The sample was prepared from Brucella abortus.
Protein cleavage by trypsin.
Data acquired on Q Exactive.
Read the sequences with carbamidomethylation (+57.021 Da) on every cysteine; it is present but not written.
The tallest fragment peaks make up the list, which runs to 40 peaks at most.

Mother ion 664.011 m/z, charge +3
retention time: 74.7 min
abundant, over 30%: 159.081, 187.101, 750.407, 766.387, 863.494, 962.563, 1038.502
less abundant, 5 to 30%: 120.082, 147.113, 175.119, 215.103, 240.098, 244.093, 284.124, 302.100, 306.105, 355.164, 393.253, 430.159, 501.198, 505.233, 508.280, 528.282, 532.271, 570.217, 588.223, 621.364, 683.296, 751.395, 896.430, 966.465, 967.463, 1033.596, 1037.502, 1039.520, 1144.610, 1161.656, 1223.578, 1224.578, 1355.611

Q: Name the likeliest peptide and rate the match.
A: DADQASIQQAVLELDFVK (very strong)

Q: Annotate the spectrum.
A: 120.082 (immonium F); 147.113 (y1); 302.100 (b3); 393.253 (y3); 430.159 (b4); 501.198 (b5); 505.233 (int. ELDF); 508.280 (y4); 570.217 (b6-H2O); 588.223 (b6); 621.364 (y5); 683.296 (b7-H2O); 750.407 (y6); 863.494 (y7); 962.563 (y8); 1033.596 (y9); 1161.656 (y10)

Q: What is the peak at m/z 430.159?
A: The m/z 430.159 peak is b4, meaning the first 4 residues (DADQ), charge 1+.

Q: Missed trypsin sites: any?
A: None.